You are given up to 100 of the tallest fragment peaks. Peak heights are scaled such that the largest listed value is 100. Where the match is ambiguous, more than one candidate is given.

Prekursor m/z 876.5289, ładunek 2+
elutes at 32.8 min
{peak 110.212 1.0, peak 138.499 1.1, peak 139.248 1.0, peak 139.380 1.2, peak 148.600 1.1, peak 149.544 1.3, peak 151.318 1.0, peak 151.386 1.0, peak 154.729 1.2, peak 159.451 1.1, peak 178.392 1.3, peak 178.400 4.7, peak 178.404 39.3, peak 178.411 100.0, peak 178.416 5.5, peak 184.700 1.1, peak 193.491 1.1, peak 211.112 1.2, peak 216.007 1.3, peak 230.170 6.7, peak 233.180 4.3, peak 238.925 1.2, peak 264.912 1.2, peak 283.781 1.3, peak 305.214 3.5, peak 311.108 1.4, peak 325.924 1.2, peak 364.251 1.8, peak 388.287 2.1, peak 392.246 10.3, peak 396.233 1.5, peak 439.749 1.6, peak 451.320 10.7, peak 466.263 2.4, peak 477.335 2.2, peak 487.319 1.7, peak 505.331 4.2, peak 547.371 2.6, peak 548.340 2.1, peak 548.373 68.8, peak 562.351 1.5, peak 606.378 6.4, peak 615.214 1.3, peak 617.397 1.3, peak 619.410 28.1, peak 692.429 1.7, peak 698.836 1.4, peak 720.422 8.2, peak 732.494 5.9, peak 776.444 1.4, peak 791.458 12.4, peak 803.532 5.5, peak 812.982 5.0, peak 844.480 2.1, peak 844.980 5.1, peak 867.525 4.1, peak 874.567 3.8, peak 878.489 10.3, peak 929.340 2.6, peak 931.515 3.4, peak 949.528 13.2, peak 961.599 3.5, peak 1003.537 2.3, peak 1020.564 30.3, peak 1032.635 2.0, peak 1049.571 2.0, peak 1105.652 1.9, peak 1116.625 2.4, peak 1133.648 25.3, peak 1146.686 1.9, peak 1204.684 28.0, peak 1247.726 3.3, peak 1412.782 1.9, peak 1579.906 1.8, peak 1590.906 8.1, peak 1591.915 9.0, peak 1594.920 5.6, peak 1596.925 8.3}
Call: (tmtpro)-SITNASAAIAPK(tmtpro), 99%
Calculated monoisotopic mass: 1751.0438 Da
Precursor error: -0.3 ppm
Cleavages seen: 11 of 11
Protein's organism: Homo sapiens
Neutral mass: 1751.043 Da
Order taken from the database: none
What each peak is:
| m/z | ion |
|---|---|
| 548.37 | y2 |
| 1020.56 | b8 |
| 619.41 | y3 |
| 1204.68 | b10 |
| 1133.65 | b9 |
| 949.53 | b7 |
| 791.46 | b5 |
| 451.32 | y1 |
| 878.49 | b6 |
| 392.25 | b1 |
| 720.42 | b4 |
| 606.38 | b3 |
| 732.49 | y4 |
| 803.53 | y5 |
| 505.33 | b2 |
| 867.53 | p-18(2+) |
| 874.57 | y6 |
| 305.21 | cleaved tag |
| 961.60 | y7 |
| 931.52 | b7-18 |
| 1247.73 | y10 |
| 1116.63 | b9-17 |
| 1003.54 | b8-17 |
| 477.34 | a2 |
| 1032.64 | y8 |
| 1146.69 | y9 |
| 1105.65 | a9 |
| 364.25 | a1 |
| 692.43 | a4 |
| 487.32 | b2-18 |

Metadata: Source species: Homo sapiens. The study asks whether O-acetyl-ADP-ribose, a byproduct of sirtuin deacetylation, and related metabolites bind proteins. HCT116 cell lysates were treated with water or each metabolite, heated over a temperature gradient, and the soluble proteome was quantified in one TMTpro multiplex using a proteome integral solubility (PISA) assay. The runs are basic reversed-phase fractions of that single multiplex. Sample details: strain: HCT116; material: cell lysate; extract: soluble fraction after 48-58 °C heat gradient; multiplexed treatments: water control, O-acetyl-ADP-ribose, ADP-ribose, nicotinamide, NAD, AMP (1 mM each). Protein digestion was performed with trypsin. Setup: Orbitrap Fusion Lumos, HCD.